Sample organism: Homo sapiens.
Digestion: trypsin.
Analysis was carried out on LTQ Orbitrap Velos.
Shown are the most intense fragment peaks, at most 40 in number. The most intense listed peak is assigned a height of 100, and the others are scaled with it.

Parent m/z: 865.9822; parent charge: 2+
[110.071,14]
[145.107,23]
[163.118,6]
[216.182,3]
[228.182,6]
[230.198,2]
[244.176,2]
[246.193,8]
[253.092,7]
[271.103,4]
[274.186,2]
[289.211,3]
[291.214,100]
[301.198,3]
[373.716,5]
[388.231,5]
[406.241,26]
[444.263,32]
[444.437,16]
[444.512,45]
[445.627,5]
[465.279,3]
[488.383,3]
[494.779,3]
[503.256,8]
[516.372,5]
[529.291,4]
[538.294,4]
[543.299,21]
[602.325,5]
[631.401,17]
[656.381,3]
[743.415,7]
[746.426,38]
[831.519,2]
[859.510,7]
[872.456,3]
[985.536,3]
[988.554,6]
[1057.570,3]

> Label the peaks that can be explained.
291.214 [y1] | 406.241 [y2] | 543.299 [y3] | 656.381 [y4] | 743.415 [y5] | 872.456 [y6] | 985.536 [y7] | 244.176 [b1] | 516.372 [b2] | 631.401 [b3] | 746.426 [b4] | 859.510 [b5] | 988.554 [b6] | 494.779 [b6 2+] | 538.294 [b7 2+] | 274.186 [y1-NH3] | 388.231 [y2-H2O] | 1057.570 [b7-H2O] | 529.291 [b7-H2O 2+] | 216.182 [a1] | 488.383 [a2] | 831.519 [a5] | 253.092 [int(HD)] | 503.256 [int(K[iTRAQ4plex]DD)] | 110.071 [imm H] | 145.107 [cleaved tag]

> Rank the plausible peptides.
[iTRAQ4plex]-VK[iTRAQ4plex]DDIESLHDK[iTRAQ4plex] (confidence 99%)

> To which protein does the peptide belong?
Cytoplasmic dynein 1 heavy chain 1 (DYNC1H1, Q14204), residues 612 to 622.

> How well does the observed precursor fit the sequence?
Expected m/z 865.9861; deviation -4.5 ppm.

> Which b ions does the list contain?
b1, b2, b3, b4, b5, b6 and b7.